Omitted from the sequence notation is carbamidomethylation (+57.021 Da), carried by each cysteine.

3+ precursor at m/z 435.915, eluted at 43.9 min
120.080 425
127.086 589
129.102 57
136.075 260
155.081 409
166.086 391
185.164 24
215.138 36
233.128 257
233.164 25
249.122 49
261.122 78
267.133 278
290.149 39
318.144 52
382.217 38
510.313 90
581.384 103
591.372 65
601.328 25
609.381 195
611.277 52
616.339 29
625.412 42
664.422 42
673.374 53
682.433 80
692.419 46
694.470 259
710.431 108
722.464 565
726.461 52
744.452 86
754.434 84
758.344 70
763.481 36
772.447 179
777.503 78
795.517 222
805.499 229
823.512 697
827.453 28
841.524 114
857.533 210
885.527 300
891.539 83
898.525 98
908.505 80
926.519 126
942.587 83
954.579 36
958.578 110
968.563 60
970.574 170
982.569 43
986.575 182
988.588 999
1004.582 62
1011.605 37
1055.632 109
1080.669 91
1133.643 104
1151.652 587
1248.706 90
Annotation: y1 at 166.086 | y2 at 267.133 | y6 at 763.481 | y7 at 891.539 | y8 at 988.588 | y9 at 1151.652 | y10 at 1248.706 | b2 at 155.081 | b3 at 318.144 | b7 at 827.453 | b8 at 926.519 | y2-H2O at 249.122 | y8-H2O at 970.574 | y9-H2O at 1133.643 | y10-NH3 2+ at 616.339 | b8-H2O at 908.505 | a2 at 127.086 | a3 at 290.149 | a8 at 898.525 | internal-IT at 215.138 | internal-PY-CO at 233.128 | internal-PY at 261.122 | internal-PQR at 382.217 | internal-PQRK at 510.313 | internal-PQRKV at 609.381 | internal-PQRKVI at 722.464 | imm. F at 120.080 | imm. Y at 136.075
Suggested sequence: GPYPQRKVITF (near certain)
Formula: C62H96N16O15
Theoretical neutral mass: 1304.7241 Da
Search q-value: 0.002
Protein match: Hypoxia up-regulated protein 1 (HYOU1, Q9Y4L1)
Protein positions: 474-484

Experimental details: The sample: organism: Homo sapiens infected with Mycobacterium bovis BCG; strain: THP-1; material: macrophage-like cells (PMA-differentiated); treatment: infection with BCG-GFP; extract: HLA class I-bound peptides (W6/32 immunoprecipitation); fraction: pooled even HPLC fractions. These are peptides measured without any protease digest. Acquired on Orbitrap Fusion Lumos.